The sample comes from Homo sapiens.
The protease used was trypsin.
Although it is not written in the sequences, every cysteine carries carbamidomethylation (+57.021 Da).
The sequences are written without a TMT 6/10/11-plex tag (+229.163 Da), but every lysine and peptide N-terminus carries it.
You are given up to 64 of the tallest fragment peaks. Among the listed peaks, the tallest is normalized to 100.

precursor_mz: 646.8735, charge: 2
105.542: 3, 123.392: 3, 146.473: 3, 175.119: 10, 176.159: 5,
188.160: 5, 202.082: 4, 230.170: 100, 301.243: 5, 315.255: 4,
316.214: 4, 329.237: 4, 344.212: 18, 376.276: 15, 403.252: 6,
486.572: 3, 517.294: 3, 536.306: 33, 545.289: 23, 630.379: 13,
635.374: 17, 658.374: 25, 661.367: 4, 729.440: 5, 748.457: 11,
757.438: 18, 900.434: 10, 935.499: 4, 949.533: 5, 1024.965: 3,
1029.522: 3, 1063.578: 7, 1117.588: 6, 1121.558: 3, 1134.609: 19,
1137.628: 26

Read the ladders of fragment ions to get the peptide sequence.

The precursor at m/z 646.8735 with charge 2+ has a neutral mass of 1291.732 Da.

y series, C-terminal end first, starting from the mass of water plus a proton (19.018):
y1 376.276: +357.258 = K(+229.16)
y2 536.306: +160.030 = C(+57.02)
y3 635.374: +99.068 = V
y4 748.457: +113.083 = L/I
y6 949.533: +201.076 = possibly N + S
MH+ - last y ion: 343.21 = N with the terminal +229.16

b ladder, starting at 1.007 for a proton, read from the N-terminus:
b1 344.212: +343.205 = N with the terminal +229.16
b3 545.289: +201.077 = possibly N + S
b4 658.374: +113.085 = L/I
b5 757.438: +99.064 = V
Beyond the last b ion, up to the whole peptide (MH+, less water): 517.29 = possibly C(+57.02) + K(+229.16)

That gives N(201.077 Da)LVCK; these steps do not settle the rest. Any L could be I.

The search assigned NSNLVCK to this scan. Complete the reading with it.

The gap of 201.077 is SN, calculated 201.075.
Calculated mass 1291.732 Da; observed 1291.732 Da.

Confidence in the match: 98%
Peak identities: 230.17 is whole tag, 536.31 is y2, 658.37 is b4, 545.29 is b3, 757.44 is b5, 344.21 is b1, 635.37 is y3, 376.28 is y1, 630.38 is a4, 748.46 is y4, 403.25 is a2, 729.44 is a5, 949.53 is y6, 202.08 is internal SN, 316.21 is a1, 517.29 is a3